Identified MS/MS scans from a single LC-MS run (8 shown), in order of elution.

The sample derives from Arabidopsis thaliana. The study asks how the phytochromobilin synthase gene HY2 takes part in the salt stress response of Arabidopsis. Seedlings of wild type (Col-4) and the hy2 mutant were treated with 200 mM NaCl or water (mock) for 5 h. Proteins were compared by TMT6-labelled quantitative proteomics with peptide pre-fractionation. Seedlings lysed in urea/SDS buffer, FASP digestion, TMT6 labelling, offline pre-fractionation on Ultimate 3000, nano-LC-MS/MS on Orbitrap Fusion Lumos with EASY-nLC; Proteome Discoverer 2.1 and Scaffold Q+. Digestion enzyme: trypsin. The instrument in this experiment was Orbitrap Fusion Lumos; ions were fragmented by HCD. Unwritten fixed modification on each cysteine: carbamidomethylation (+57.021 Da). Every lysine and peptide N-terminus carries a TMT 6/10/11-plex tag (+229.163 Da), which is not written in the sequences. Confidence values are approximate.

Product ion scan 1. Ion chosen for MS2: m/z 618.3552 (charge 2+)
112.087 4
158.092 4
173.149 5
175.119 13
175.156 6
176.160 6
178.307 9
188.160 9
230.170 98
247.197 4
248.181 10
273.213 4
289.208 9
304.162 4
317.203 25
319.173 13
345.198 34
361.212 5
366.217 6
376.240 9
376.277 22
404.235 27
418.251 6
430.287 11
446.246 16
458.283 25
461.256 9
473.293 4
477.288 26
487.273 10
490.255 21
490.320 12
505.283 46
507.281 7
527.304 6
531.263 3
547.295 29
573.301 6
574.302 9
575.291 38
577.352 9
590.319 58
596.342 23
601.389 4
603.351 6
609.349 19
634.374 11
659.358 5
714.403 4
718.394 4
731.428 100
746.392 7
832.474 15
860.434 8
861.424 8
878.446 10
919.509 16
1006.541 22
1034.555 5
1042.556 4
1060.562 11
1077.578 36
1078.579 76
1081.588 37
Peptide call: SSTPGSNK (prob. 0.99)
Labelled peaks: 376.28 -> y1+ | 490.32 -> y2+ | 577.35 -> y3+ | 634.37 -> y4+ | 731.43 -> y5+ | 366.22 -> y5++ | 832.47 -> y6+ | 919.51 -> y7+ | 317.20 -> b1+ | 404.24 -> b2+ | 505.28 -> b3+ | 659.36 -> b5+ | 746.39 -> b6+ | 860.43 -> b7+ | 473.29 -> y2-NH3+ | 714.40 -> y5-NH3+ | 487.27 -> b3-H2O+ | 289.21 -> a1+ | 376.24 -> a2+ | 477.29 -> a3+ | 718.39 -> a6+ | 609.35 -> precursor-H2O++ | 230.17 -> intact tag

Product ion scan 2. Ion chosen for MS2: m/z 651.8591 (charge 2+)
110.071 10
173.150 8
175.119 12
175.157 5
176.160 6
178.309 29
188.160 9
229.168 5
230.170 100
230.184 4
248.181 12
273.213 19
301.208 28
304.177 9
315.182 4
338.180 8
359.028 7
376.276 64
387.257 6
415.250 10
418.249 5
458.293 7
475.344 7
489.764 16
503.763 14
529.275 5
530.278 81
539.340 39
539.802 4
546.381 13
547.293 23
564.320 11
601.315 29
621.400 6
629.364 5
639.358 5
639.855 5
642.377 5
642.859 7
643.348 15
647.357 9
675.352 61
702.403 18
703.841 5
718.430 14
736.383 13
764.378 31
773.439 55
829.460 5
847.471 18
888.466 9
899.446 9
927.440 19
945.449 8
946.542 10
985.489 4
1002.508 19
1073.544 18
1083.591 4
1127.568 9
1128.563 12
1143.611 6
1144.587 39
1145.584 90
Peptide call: ANDAYYK (prob. 0.99)
Labelled peaks: 376.28 -> y1+ | 539.34 -> y2+ | 702.40 -> y3+ | 773.44 -> y4+ | 888.47 -> y5+ | 1002.51 -> y6+ | 301.21 -> b1+ | 415.25 -> b2+ | 530.28 -> b3+ | 601.32 -> b4+ | 764.38 -> b5+ | 927.44 -> b6+ | 985.49 -> y6-NH3+ | 273.21 -> a1+ | 387.26 -> a2+ | 736.38 -> a5+ | 899.45 -> a6+ | 642.86 -> precursor-H2O++ | 643.35 -> precursor-NH3++ | 230.17 -> intact tag
Likely interfering peptide: STEQPPHVEGDAVK (3+), giving 418.25 -> b2+ | 475.34 -> y2+ | 546.38 -> y3+ | 547.29 -> b3+ | 675.35 -> b4+ | 718.43 -> y5+ | 847.47 -> y6+ | 946.54 -> y7+

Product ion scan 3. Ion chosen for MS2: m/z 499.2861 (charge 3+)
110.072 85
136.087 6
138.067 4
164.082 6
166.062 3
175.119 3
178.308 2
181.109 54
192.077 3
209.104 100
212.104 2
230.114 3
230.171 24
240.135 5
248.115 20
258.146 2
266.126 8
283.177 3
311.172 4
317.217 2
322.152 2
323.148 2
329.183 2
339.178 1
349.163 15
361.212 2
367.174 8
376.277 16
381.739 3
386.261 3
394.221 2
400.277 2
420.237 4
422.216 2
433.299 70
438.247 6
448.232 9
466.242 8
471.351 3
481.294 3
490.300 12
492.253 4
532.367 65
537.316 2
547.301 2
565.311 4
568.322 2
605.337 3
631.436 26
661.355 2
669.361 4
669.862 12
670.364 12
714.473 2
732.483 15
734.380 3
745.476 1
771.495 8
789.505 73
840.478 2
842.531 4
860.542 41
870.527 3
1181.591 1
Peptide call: MMIEETKR (prob. 0.90)
Labelled peaks: 175.12 -> y1+ | 317.22 -> y3++ | 381.74 -> y4++ | 568.32 -> y7++ | 361.21 -> b1+ | 492.25 -> b2+ | 605.34 -> b3+ | 734.38 -> b4+ | 230.17 -> intact tag

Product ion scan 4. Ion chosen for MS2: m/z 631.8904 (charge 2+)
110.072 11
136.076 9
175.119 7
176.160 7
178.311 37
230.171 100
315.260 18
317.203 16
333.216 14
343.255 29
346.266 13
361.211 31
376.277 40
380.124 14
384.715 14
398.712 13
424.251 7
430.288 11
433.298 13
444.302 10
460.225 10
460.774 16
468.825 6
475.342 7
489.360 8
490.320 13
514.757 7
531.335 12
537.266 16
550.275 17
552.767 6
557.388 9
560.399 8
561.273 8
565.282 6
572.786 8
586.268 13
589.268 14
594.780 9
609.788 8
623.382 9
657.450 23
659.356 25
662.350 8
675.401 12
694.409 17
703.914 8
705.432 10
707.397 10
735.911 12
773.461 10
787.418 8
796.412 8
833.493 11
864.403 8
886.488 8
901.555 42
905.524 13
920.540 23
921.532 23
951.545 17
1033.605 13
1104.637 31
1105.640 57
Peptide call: SITLENK (prob. 0.90)
Labelled peaks: 376.28 -> y1+ | 490.32 -> y2+ | 833.49 -> y5+ | 317.20 -> b1+ | 430.29 -> b2+ | 531.34 -> b3+ | 773.46 -> b5+ | 623.38 -> precursor-NH3++ | 230.17 -> intact tag

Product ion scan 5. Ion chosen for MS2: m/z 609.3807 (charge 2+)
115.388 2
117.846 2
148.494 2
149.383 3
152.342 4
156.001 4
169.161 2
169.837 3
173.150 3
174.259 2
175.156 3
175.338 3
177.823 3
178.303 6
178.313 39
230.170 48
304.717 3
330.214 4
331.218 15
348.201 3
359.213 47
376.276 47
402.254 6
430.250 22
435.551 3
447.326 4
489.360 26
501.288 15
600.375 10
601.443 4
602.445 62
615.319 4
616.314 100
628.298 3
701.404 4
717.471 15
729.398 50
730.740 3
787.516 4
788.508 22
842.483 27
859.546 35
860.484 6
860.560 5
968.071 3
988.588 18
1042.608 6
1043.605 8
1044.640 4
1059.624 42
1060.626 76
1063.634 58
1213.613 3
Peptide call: EAADLIK (prob. 0.99)
Labelled peaks: 376.28 -> y1+ | 489.36 -> y2+ | 602.45 -> y3+ | 717.47 -> y4+ | 788.51 -> y5+ | 859.55 -> y6+ | 359.21 -> b1+ | 430.25 -> b2+ | 501.29 -> b3+ | 616.31 -> b4+ | 729.40 -> b5+ | 842.48 -> b6+ | 331.22 -> a1+ | 402.25 -> a2+ | 701.40 -> a5+ | 600.38 -> precursor-H2O++ | 230.17 -> intact tag

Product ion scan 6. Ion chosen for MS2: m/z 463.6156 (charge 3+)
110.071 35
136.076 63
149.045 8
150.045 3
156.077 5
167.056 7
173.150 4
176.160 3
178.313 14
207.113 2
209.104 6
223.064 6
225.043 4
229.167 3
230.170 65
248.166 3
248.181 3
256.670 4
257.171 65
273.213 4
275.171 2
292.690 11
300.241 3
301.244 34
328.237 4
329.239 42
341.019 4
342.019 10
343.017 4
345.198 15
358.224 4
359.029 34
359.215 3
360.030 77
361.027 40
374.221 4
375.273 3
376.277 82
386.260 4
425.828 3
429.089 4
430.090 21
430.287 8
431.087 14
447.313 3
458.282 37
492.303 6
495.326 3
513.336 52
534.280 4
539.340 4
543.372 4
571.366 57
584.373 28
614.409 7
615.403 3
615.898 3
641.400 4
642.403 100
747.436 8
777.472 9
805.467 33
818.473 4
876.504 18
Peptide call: DILAYAHK (prob. 0.99)
Labelled peaks: 376.28 -> y1+ | 513.34 -> y2+ | 257.17 -> y2++ | 584.37 -> y3+ | 292.69 -> y3++ | 747.44 -> y4+ | 374.22 -> y4++ | 818.47 -> y5+ | 345.20 -> b1+ | 458.28 -> b2+ | 571.37 -> b3+ | 642.40 -> b4+ | 805.47 -> b5+ | 876.50 -> b6+ | 495.33 -> y2-H2O+ | 430.29 -> a2+ | 543.37 -> a3+ | 614.41 -> a4+ | 777.47 -> a5+ | 209.10 -> internal AH | 110.07 -> H immonium | 136.08 -> Y immonium | 230.17 -> intact tag

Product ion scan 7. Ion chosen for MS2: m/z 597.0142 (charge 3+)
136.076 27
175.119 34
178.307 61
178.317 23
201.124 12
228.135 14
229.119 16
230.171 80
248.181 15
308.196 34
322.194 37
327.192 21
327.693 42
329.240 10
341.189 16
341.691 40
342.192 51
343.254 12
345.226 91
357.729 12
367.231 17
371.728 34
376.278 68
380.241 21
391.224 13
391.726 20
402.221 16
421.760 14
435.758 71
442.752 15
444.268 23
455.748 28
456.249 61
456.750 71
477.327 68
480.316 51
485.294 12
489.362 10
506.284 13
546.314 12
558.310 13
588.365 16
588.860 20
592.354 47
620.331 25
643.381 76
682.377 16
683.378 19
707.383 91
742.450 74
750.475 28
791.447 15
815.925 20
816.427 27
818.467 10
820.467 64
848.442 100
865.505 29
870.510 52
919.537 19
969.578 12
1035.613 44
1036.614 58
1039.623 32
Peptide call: HLYVQVIDDTK (prob. 0.99)
Labelled peaks: 376.28 -> y1+ | 477.33 -> y2+ | 592.35 -> y3+ | 707.38 -> y4+ | 820.47 -> y5+ | 919.54 -> y6+ | 367.23 -> b1+ | 480.32 -> b2+ | 643.38 -> b3+ | 322.19 -> b3++ | 742.45 -> b4+ | 371.73 -> b4++ | 870.51 -> b5+ | 435.76 -> b5++ | 969.58 -> b6+ | 485.29 -> b6++ | 402.22 -> y5-NH3++ | 456.25 -> internal QVID | 136.08 -> Y immonium | 230.17 -> intact tag
Likely interfering peptide: GDFAIDIGR (2+), giving 175.12 -> y1+ | 345.23 -> y3+ | 620.33 -> b4+ | 791.45 -> y7+ | 848.44 -> b6+

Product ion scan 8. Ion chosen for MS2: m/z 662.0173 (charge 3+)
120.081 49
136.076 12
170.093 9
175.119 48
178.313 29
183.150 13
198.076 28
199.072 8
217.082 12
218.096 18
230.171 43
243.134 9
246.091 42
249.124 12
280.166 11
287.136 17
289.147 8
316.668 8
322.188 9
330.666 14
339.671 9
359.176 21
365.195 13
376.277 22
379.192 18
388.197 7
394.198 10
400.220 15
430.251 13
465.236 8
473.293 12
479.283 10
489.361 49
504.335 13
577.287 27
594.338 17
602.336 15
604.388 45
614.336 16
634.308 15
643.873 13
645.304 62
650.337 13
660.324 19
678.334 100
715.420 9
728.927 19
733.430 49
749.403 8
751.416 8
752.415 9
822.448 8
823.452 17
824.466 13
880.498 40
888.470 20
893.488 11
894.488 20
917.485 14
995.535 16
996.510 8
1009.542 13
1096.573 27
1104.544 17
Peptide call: EAM[Oxidation]TPLSEFEDKL (prob. 0.99)
Labelled peaks: 489.36 -> y2+ | 604.39 -> y3+ | 733.43 -> y4+ | 880.50 -> y5+ | 1009.54 -> y6+ | 1096.57 -> y7+ | 430.25 -> b2+ | 577.29 -> b3+ | 678.33 -> b4+ | 888.47 -> b6+ | 1104.54 -> b8+ | 715.42 -> y4-H2O+ | 614.34 -> b4-CH4SO+ | 660.32 -> b4-H2O+ | 650.34 -> a4+ | 602.34 -> internal EDK | 749.40 -> internal FEDK | 120.08 -> F immonium | 230.17 -> intact tag